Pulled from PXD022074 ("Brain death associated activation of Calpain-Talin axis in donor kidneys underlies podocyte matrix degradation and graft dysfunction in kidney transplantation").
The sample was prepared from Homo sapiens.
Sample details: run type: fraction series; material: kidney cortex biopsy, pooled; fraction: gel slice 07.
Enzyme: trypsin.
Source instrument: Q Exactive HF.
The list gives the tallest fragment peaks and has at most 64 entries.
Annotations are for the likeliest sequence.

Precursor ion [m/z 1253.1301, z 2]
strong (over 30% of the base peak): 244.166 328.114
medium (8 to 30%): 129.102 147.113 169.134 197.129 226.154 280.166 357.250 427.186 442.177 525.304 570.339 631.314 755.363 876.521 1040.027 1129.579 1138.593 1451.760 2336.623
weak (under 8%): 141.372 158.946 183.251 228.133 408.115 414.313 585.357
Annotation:
129.102	y1-H2O
147.113	y1
169.134	int. PV-CO
197.129	int. PV
226.154	y2-H2O
228.133	int. NL
244.166	y2
328.114	b3
357.250	y3
427.186	b4
525.304	int. PVTNL
585.357	y5
755.363	b7
876.521	y7
1040.027	y18++
1129.579	y20-NH3++
1451.760	y12
Interpretation: DDPVTNLNNAFEVAEKYLDIPK (prob. 90%)
Elemental formula: C112H173N27O38; Monoisotopic mass: 2504.2435 Da; Precursor error: +0.9 ppm; Share of listed intensity explained: 77%; Bonds covered: 9 of 21; Protein: Alpha-actinin-4 (ACTN4, O43707); Position in protein: 218-239; Taxon: Homo sapiens; Order not fixed by the main ion series: D1-P3, T5-L7, N8-A10, F11-E15, K16-Y17, L18-D19